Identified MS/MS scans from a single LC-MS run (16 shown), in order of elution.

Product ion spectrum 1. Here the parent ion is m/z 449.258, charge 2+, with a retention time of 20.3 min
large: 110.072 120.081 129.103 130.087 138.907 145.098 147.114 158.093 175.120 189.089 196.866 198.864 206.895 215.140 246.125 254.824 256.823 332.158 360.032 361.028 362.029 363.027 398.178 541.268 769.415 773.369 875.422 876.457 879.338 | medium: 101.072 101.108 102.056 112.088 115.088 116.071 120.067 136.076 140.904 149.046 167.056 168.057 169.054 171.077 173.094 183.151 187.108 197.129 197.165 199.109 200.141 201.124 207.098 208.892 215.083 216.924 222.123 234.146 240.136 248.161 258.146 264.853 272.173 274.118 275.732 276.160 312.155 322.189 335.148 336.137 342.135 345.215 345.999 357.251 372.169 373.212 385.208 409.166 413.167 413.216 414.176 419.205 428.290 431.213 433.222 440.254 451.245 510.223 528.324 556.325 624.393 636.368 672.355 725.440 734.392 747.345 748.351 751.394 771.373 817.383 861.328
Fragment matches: 147.114 (y1 +K) | 357.251 (y3 +PI) | 428.290 (y4 +A) | 672.355 (y6 +ED) | 769.415 (y7 +P) | 385.208 (y7++) | 541.268 (b5) | 751.394 (b7 +PI) | 129.103 (y1-H2O) | 130.087 (y1-NH3) | 101.108 (a1) | 440.254 (parent-H2O++) | 102.056 (immonium E)
Putative IDs:
1) KPEDAPIK, fairly high

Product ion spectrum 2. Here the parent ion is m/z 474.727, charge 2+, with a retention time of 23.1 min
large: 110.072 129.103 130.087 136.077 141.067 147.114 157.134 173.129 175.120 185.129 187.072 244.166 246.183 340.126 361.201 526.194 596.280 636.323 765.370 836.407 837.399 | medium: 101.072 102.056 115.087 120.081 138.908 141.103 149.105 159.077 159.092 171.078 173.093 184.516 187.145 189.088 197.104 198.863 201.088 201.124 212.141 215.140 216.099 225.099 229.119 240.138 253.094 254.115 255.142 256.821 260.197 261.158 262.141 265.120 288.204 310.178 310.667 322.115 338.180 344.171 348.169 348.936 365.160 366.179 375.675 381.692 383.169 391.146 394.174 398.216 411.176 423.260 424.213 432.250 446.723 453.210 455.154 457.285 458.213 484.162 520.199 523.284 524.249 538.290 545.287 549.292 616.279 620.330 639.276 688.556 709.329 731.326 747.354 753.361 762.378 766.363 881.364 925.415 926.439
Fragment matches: 147.114 (y1 +K) | 310.178 (y2 +Y) | 423.260 (y3 +L) | 538.290 (y4 +D) | 338.180 (y5++ +H) | 762.378 (y6 +S) | 381.692 (y6++) | 187.072 (b2 +AD) | 526.194 (b5 +SHD) | 639.276 (b6 +L) | 129.103 (y1-H2O) | 130.087 (y1-NH3) | 159.077 (a2) | 322.115 (DSH-H2O internal) | 340.126 (DSH internal) | 366.179 (HDL internal) | 453.210 (SHDL internal) | 455.154 (DSHD internal) | 110.072 (immonium H) | 136.077 (immonium Y)
Putative IDs:
1) ADSHDLYK, high
Probably mixed in: LAESTSDVK (2+), giving 185.129 (b2) | 246.183 (y2) | 549.292 (y5) | 636.323 (y6) | 765.370 (y7) | 836.407 (y8)

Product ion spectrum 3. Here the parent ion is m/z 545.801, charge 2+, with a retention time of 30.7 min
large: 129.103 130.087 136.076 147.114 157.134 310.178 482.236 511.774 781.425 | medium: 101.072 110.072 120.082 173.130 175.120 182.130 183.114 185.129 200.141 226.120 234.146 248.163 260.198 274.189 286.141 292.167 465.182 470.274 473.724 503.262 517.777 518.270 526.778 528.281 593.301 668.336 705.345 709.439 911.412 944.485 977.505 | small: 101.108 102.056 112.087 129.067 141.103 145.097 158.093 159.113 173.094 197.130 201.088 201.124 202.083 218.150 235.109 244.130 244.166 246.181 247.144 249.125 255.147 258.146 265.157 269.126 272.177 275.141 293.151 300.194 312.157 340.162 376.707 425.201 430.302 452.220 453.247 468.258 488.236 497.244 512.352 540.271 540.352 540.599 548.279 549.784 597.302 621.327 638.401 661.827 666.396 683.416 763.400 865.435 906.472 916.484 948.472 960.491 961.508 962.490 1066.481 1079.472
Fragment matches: 147.114 (y1 +K) | 310.178 (y2 +Y) | 425.201 (y3 +D) | 621.327 (y5 +PV) | 906.472 (y7 +ER) | 977.505 (y8 +A) | 185.129 (b2 +LA) | 470.274 (b4 +ER) | 666.396 (b6 +PV) | 781.425 (b7 +D) | 944.485 (b8 +Y) | 129.103 (y1-H2O) | 130.087 (y1-NH3) | 292.167 (y2-H2O) | 293.151 (y2-NH3) | 960.491 (y8-NH3) | 453.247 (b4-NH3) | 157.134 (a2) | 638.401 (a6) | 173.094 (AE-CO internal) | 197.130 (PV internal) | 201.088 (AE internal) | 312.157 (PVD internal) | 468.258 (RPVD internal) | 101.108 (immonium K) | 102.056 (immonium E) | 112.087 (immonium R-NH3) | 136.076 (immonium Y)
Putative IDs:
1) LAERPVDYK, high

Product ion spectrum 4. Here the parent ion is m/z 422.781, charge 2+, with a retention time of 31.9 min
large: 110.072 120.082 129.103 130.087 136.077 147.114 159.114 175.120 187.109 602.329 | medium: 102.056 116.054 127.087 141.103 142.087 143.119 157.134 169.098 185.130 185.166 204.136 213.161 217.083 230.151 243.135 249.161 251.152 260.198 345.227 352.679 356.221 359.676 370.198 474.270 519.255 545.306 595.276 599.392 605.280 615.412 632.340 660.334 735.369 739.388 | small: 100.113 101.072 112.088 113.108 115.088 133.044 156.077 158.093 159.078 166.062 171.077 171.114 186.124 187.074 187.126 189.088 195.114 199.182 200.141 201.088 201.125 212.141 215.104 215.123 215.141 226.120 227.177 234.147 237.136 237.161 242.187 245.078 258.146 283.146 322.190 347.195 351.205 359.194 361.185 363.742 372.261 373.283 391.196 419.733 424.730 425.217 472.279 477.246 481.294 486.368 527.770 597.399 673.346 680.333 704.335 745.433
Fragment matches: 147.114 (y1 +K) | 260.198 (y2 +L) | 373.283 (y3 +I) | 486.368 (y4 +I) | 615.412 (y5 +E) | 372.261 (y6++ +K) | 230.151 (b2 +TK) | 359.194 (b3 +E) | 472.279 (b4 +I) | 129.103 (y1-H2O) | 130.087 (y1-NH3) | 242.187 (y2-H2O) | 597.399 (y5-H2O) | 363.742 (y6-NH3++) | 212.141 (b2-H2O) | 102.056 (immonium E)
Putative IDs:
1) TKEIILK, fairly high

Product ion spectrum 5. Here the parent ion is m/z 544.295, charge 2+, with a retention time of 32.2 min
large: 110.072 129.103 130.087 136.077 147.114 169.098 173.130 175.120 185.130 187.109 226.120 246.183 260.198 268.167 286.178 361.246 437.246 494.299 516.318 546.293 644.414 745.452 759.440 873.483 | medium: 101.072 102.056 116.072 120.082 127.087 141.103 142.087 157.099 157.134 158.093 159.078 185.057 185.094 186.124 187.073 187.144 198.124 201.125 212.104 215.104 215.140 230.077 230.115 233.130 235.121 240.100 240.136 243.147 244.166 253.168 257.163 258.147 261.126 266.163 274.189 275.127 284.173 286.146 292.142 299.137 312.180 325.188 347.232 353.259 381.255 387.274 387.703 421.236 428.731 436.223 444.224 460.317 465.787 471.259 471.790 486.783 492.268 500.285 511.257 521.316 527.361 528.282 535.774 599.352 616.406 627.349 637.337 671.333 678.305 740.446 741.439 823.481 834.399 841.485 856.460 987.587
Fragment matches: 175.120 (y1 +R) | 274.189 (y2 +V) | 387.274 (y3 +L) | 516.318 (y4 +E) | 644.414 (y5 +K) | 759.440 (y6 +D) | 873.483 (y7 +N) | 437.246 (y7++) | 486.783 (y8++ +V) | 215.104 (b2 +DV) | 158.093 (y1-NH3) | 257.163 (y2-NH3) | 856.460 (y7-NH3) | 428.731 (y7-NH3++) | 187.109 (a2) | 102.056 (immonium E)
Putative IDs:
1) DVNDKELVR, high

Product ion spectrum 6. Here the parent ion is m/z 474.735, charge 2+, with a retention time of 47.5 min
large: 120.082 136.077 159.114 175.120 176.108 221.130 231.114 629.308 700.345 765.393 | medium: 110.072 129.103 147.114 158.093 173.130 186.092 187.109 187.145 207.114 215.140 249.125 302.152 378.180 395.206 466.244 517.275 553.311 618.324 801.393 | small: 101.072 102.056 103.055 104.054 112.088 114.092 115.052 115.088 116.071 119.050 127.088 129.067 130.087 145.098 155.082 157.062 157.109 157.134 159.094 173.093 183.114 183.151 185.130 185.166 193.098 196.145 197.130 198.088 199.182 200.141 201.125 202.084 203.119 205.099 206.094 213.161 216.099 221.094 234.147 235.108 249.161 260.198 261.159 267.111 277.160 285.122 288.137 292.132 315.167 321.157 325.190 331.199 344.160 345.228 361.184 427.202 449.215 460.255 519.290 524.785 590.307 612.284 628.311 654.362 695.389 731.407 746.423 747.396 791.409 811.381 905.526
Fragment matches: 175.120 (y1 +R) | 395.206 (y3 +GY) | 466.244 (y4 +A) | 629.308 (y5 +Y) | 700.345 (y6 +A) | 801.393 (y7 +T) | 249.125 (b2 +FT) | 157.109 (y1-H2O) | 158.093 (y1-NH3) | 321.157 (y2-NH3) | 378.180 (y3-NH3) | 449.215 (y4-NH3) | 612.284 (y5-NH3) | 231.114 (b2-H2O) | 302.152 (b3-H2O) | 221.130 (a2) | 101.072 (AG-CO internal) | 129.067 (AG internal) | 145.098 (TA-CO internal) | 155.082 (TA-H2O internal) | 173.093 (TA internal) | 193.098 (GY-CO internal) | 207.114 (AY-CO internal) | 221.094 (GY internal) | 235.108 (AY internal) | 292.132 (YAG internal) | 112.088 (immonium R-NH3) | 120.082 (immonium F) | 136.077 (immonium Y)
Putative IDs:
1) FTAYAGYR, high

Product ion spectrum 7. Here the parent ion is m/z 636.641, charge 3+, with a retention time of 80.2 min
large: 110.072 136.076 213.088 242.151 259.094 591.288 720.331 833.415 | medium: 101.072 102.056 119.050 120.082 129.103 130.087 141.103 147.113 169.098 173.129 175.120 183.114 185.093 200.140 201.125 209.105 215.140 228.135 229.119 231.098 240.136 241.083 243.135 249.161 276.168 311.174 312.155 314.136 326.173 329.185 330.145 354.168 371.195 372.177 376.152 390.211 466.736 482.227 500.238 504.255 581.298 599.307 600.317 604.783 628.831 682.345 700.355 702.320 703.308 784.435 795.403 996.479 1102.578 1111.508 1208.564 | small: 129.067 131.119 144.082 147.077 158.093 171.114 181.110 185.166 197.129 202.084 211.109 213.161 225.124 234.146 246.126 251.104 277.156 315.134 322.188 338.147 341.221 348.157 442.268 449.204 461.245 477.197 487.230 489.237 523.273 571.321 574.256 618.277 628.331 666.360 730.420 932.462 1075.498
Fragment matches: 175.120 (y1 +R) | 276.168 (y2 +T) | 390.211 (y3 +N) | 504.255 (y4 +N) | 591.288 (y5 +S) | 720.331 (y6 +E) | 833.415 (y7 +L) | 996.479 (y8 +Y) | 1111.508 (y9 +D) | 1208.564 (y10 +P) | 604.783 (y10++) | 259.094 (b2 +EE) | 372.177 (b3 +I) | 500.238 (b4 +Q) | 599.307 (b5 +V) | 700.355 (b6 +T) | 1075.498 (b9 +PDY) | 158.093 (y1-NH3) | 487.230 (y4-NH3) | 574.256 (y5-NH3) | 702.320 (y6-H2O) | 703.308 (y6-NH3) | 241.083 (b2-H2O) | 354.168 (b3-H2O) | 482.227 (b4-H2O) | 581.298 (b5-H2O) | 682.345 (b6-H2O) | 102.056 (a1) | 231.098 (a2) | 173.129 (VT-CO internal) | 183.114 (VT-H2O internal) | 185.093 (PD-CO internal) | 200.140 (QV-CO internal) | 201.125 (VT internal) | 202.084 (SN internal) | 213.088 (PD internal) | 215.140 (EI-CO internal) | 225.124 (EI-H2O internal) | 228.135 (QV internal) | 242.151 (IQ internal) | 243.135 (EI internal) | 249.161 (YL-CO internal) | 277.156 (YL internal) | 311.174 (QVT-H2O internal) | 314.136 (TPD internal) | 329.185 (QVT internal) | 330.145 (NNT internal) | 341.221 (IQV internal) | 371.195 (EIQ internal) | 376.152 (PDY internal) | 442.268 (IQVT internal) | 477.197 (TPDY internal) | 489.237 (PDYL internal) | 618.277 (PDYLE internal) | 101.072 (immonium Q) | 136.076 (immonium Y)
Putative IDs:
1) EEIQVTPDYLESNNTR, high

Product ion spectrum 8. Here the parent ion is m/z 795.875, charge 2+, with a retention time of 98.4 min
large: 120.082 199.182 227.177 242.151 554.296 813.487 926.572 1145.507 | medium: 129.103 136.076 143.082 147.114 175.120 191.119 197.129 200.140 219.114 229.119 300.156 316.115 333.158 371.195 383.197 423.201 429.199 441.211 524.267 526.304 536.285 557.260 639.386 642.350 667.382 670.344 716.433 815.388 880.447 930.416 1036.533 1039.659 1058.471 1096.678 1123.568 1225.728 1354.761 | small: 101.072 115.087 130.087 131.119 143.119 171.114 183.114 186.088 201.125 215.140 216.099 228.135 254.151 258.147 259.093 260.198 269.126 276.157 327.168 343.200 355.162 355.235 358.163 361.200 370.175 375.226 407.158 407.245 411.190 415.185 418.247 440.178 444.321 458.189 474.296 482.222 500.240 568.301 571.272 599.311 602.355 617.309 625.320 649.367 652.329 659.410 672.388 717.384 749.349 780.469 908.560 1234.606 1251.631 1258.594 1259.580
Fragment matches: 175.120 (y1 +R) | 361.200 (y2 +W) | 524.267 (y3 +Y) | 652.329 (y4 +Q) | 815.388 (y5 +Y) | 930.416 (y6 +D) | 1058.471 (y7 +Q) | 1145.507 (y8 +S) | 1258.594 (y9 +I) | 219.114 (b2 +FA) | 333.158 (b3 +N) | 191.119 (a2) | 101.072 (immonium Q) | 120.082 (immonium F) | 136.076 (immonium Y)
Putative IDs:
1) FANISQDYQYWR, high
Probably mixed in: LLIQSGVYDQVVEK (2+), giving 147.114 (y1) | 227.177 (b2) | 276.157 (y2) | 375.226 (y3) | 474.296 (y4) | 602.355 (y5) | 717.384 (y6) | 880.447 (y7) | 1036.533 (y9) | 1123.568 (y10) | 1251.631 (y11)

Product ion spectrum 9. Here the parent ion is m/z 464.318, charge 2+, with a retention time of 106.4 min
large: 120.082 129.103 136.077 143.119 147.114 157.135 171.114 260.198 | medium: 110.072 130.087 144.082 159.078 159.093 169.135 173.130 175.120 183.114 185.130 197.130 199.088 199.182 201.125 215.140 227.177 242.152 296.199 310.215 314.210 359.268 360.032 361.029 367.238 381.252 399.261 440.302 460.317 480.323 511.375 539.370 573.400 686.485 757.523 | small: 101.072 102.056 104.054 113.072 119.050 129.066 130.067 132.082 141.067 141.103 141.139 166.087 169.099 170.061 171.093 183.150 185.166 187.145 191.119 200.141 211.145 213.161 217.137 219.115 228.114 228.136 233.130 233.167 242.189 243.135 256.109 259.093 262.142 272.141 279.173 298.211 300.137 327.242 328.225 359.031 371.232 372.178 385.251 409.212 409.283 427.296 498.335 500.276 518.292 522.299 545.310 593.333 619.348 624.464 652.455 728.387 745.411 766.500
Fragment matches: 147.114 (y1 +K) | 260.198 (y2 +L) | 359.268 (y3 +V) | 460.317 (y4 +T) | 573.400 (y5 +I) | 686.485 (y6 +I) | 757.523 (y7 +A) | 171.114 (b2 +GL) | 242.152 (b3 +A) | 129.103 (y1-H2O) | 130.087 (y1-NH3) | 242.189 (y2-H2O) | 427.296 (y8-NH3++) | 143.119 (a2) | 296.199 (ITV-H2O internal) | 310.215 (IIT-H2O internal) | 314.210 (ITV internal) | 328.225 (IIT internal) | 399.261 (AIIT internal)
Putative IDs:
1) GLAIITVLK, high

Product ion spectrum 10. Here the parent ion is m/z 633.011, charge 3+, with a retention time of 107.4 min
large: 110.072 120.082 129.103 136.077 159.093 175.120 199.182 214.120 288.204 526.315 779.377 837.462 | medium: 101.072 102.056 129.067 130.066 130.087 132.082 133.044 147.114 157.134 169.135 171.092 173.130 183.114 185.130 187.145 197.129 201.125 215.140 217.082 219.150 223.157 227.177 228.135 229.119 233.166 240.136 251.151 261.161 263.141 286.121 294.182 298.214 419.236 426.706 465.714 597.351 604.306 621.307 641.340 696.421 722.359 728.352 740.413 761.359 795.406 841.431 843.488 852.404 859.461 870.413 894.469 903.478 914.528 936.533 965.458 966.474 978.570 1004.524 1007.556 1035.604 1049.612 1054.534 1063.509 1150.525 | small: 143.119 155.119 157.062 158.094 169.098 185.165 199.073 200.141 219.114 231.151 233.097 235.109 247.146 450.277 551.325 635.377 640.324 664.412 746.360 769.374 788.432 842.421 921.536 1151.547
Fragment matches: 175.120 (y1 +R) | 526.315 (y4 +TLH) | 597.351 (y5 +A) | 696.421 (y6 +V) | 843.488 (y7 +F) | 914.528 (y8 +A) | 251.151 (b2 +HI) | 640.324 (b5 +FNQ) | 769.374 (b6 +E) | 870.413 (b7 +T) | 1054.534 (b9 +LA) | 158.094 (y1-NH3) | 852.404 (b7-H2O) | 426.706 (b7-H2O++) | 966.474 (b8-NH3) | 223.157 (a2) | 842.421 (a7) | 101.072 (immonium Q) | 102.056 (immonium E) | 110.072 (immonium H) | 120.082 (immonium F)
Putative IDs:
1) HIFNQETLAFVATLHR, high
Probably mixed in: LLDTDTSIVVPVDTHIR (3+), giving 227.177 (b2) | 288.204 (y2) | 641.340 (y5) | 740.413 (y6) | 746.360 (b7) | 837.462 (y7) | 936.533 (y8) | 1035.604 (y9)

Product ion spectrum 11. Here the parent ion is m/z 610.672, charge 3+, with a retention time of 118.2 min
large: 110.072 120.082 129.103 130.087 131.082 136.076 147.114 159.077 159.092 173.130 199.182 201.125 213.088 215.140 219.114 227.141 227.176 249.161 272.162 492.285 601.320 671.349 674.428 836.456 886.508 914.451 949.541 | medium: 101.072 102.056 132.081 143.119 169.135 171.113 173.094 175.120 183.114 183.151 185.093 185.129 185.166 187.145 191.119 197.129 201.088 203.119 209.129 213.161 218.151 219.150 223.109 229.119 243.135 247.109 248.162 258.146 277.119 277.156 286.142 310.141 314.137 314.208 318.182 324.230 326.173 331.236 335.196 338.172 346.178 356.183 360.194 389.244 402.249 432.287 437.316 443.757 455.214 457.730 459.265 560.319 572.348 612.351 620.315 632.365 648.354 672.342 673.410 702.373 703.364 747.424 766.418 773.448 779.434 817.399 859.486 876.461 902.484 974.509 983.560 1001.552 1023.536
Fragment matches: 147.114 (y1 +K) | 389.244 (y3 +LE) | 601.320 (y5 +PD) | 702.373 (y6 +T) | 817.399 (y7 +D) | 914.451 (y8 +P) | 457.730 (y8++) | 277.156 (b2 +LY) | 129.103 (y1-H2O) | 130.087 (y1-NH3) | 258.146 (y2-H2O) | 360.194 (b3-H2O) | 459.265 (b4-H2O) | 572.348 (b5-H2O) | 249.161 (a2) | 102.056 (immonium E) | 136.076 (immonium Y)
Putative IDs:
1) LYTVLLVNPDTPDLEK, fairly high
Probably mixed in: SALLGFAETLAK (2+), giving 159.077 (b2) | 218.151 (y2) | 272.162 (b3) | 331.236 (y3) | 432.287 (y4) | 632.365 (y6) | 779.434 (y7) | 836.456 (y8) | 949.541 (y9)

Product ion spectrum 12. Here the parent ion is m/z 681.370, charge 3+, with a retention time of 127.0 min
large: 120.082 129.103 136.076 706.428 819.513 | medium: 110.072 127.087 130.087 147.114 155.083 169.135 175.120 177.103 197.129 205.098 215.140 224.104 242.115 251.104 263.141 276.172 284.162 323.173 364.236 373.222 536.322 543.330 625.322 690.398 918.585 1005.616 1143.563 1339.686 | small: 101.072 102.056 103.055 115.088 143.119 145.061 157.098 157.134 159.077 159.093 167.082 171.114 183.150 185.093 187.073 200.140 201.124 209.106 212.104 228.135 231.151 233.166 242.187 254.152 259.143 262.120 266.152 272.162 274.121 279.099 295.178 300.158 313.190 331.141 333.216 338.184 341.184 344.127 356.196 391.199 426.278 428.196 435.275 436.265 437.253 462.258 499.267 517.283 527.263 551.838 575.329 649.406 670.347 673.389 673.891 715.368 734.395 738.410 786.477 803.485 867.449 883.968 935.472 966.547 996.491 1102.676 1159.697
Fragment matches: 147.114 (y1 +K) | 333.216 (y3 +SV) | 462.258 (y4 +E) | 625.322 (y5 +Y) | 738.410 (y6 +L) | 867.449 (y7 +E) | 996.491 (y8 +E) | 1143.563 (y9 +F) | 1339.686 (y11 +PV) | 670.347 (y11++) | 734.395 (y12++ +K) | 883.968 (y15++ +DAL) | 276.172 (b2 +FK) | 391.199 (b3 +D) | 129.103 (y1-H2O) | 130.087 (y1-NH3) | 259.143 (b2-NH3) | 300.158 (DAL internal) | 715.368 (PVFEEL internal) | 102.056 (immonium E) | 120.082 (immonium F) | 136.076 (immonium Y)
Putative IDs:
1) FKDALKPVFEELYESVK, high

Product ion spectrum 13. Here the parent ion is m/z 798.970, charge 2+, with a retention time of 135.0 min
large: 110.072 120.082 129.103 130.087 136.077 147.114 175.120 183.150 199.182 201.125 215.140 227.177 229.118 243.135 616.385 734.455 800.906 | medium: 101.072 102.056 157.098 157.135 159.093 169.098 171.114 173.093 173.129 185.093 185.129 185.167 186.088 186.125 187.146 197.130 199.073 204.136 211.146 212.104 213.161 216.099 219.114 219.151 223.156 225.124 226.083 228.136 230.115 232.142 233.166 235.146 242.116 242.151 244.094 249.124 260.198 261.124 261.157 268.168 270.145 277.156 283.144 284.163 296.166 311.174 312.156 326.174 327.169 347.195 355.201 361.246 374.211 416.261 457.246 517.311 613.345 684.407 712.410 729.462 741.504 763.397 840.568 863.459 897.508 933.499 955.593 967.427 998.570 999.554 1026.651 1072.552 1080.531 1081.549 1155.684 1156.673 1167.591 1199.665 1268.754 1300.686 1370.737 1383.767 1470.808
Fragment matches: 147.114 (y1 +K) | 260.198 (y2 +L) | 361.246 (y3 +T) | 734.455 (y6 +PYI) | 897.508 (y7 +Y) | 998.570 (y8 +T) | 1370.737 (y12) | 227.177 (b2 +LI) | 129.103 (y1-H2O) | 130.087 (y1-NH3) | 199.182 (a2) | 374.211 (PYI internal) | 136.077 (immonium Y)
Putative IDs:
1) LIATSLTYPYITLK, high
Probably mixed in: KSDLEADVLLVAIGR (2+), giving 175.120 (y1) | 232.142 (y2) | 416.261 (y4) | 741.504 (y7) | 840.568 (y8) | 955.593 (y9) | 1155.684 (y11)

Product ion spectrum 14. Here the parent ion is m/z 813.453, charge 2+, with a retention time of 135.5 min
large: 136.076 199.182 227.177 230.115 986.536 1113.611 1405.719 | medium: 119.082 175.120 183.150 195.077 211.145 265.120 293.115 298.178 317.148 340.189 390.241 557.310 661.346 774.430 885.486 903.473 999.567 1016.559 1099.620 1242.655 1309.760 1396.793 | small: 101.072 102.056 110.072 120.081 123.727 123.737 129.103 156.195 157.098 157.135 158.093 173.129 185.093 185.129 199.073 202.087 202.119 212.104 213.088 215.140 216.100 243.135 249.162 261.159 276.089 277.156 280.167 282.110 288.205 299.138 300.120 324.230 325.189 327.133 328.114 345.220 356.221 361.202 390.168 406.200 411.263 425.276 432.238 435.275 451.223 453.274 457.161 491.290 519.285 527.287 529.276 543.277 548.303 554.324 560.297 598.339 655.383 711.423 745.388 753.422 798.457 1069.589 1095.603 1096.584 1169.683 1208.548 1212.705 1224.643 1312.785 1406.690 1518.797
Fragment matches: 175.120 (y1 +R) | 288.205 (y2 +L) | 435.275 (y3 +F) | 598.339 (y4 +Y) | 711.423 (y5 +L) | 798.457 (y6 +S) | 885.486 (y7 +S) | 986.536 (y8 +T) | 1099.620 (y9 +I) | 1212.705 (y10 +I) | 1309.760 (y11 +P) | 655.383 (y11++) | 1396.793 (y12 +S) | 230.115 (b2 +TQ) | 317.148 (b3 +S) | 527.287 (b5 +PI) | 158.093 (y1-NH3) | 212.104 (b2-H2O) | 213.088 (b2-NH3) | 299.138 (b3-H2O) | 300.120 (b3-NH3) | 202.119 (a2) | 280.167 (SPI-H2O internal) | 298.178 (SPI internal) | 324.230 (PII internal) | 411.263 (SPII internal) | 425.276 (PIIT internal) | 451.223 (SSLY internal) | 101.072 (immonium Q) | 120.081 (immonium F) | 136.076 (immonium Y)
Putative IDs:
1) TQSPIITSSLYFLR, high

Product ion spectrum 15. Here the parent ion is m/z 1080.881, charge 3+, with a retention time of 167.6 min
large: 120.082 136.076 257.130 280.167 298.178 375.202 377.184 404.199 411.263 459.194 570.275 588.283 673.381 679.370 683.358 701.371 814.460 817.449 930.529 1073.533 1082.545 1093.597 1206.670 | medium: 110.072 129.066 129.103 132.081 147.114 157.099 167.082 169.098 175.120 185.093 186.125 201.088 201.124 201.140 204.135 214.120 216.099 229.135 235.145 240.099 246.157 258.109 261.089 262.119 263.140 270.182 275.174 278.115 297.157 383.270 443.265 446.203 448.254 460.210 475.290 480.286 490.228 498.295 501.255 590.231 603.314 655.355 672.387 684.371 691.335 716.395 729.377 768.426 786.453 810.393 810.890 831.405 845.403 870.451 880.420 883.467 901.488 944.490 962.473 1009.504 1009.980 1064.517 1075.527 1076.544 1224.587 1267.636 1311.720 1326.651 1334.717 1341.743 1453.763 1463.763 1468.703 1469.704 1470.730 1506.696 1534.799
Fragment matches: 175.120 (y1 +R) | 246.157 (y2 +A) | 375.202 (y3 +E) | 490.228 (y4 +D) | 603.314 (y5 +L) | 716.395 (y6 +L) | 817.449 (y7 +T) | 930.529 (y8 +L) | 1093.597 (y9 +Y) | 1206.670 (y10 +I) | 278.115 (b2 +YN) | 831.405 (b7) | 944.490 (b8 +L) | 1073.533 (b9 +E) | 810.393 (b14++) | 229.135 (y2-NH3) | 261.089 (b2-NH3) | 845.403 (b15-NH3++) | 880.420 (b16-H2O++) | 446.203 (PSFN internal) | 110.072 (immonium H) | 120.082 (immonium F) | 136.076 (immonium Y) | 810.890 (b14++ M+1)
Putative IDs:
1) YNTTTLHLEPSFNTSAEQIYLTLLDEAR, high

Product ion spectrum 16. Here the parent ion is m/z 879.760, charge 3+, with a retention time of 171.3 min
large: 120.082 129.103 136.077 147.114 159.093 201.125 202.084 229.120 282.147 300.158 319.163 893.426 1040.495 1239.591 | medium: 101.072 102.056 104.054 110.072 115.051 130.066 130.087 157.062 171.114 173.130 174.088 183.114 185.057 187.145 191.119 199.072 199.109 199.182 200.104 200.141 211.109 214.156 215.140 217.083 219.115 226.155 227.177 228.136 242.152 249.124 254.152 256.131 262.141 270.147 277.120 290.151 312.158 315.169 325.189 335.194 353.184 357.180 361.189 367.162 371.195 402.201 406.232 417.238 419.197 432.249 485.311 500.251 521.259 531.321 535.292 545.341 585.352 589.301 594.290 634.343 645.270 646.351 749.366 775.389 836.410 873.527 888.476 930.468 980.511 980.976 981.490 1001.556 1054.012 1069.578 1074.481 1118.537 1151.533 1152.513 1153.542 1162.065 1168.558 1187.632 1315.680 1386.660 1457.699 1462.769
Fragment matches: 147.114 (y1 +K) | 262.141 (y2 +D) | 319.163 (y3 +G) | 432.249 (y4 +L) | 531.321 (y5 +V) | 646.351 (y6 +D) | 775.389 (y7 +E) | 888.476 (y8 +I) | 1001.556 (y9 +I) | 1187.632 (y10 +W) | 1462.769 (y12 +FQ) | 1054.012 (y18++) | 1118.537 (y19++ +E) | 1162.065 (y20++ +S) | 202.084 (b2 +SN) | 315.169 (b3 +L) | 402.201 (b4 +S) | 129.103 (y1-H2O) | 130.087 (y1-NH3) | 1153.542 (y20-NH3++) | 185.057 (b2-NH3) | 174.088 (a2) | 101.072 (immonium Q) | 102.056 (immonium E) | 110.072 (immonium H) | 120.082 (immonium F) | 159.093 (immonium W)
Putative IDs:
1) SNLSEFTGDSHFQWIIEDVLGDK, high

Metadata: Species sampled: Candida albicans. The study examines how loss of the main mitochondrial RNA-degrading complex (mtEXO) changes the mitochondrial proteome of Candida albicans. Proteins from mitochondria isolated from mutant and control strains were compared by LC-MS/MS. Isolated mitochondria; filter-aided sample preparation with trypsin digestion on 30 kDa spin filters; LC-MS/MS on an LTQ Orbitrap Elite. Conditions of this sample: material: isolated mitochondria; extract: FASP trypsin digest. Digest: trypsin. Fragmentation by HCD; spectra measured on LTQ Orbitrap Elite.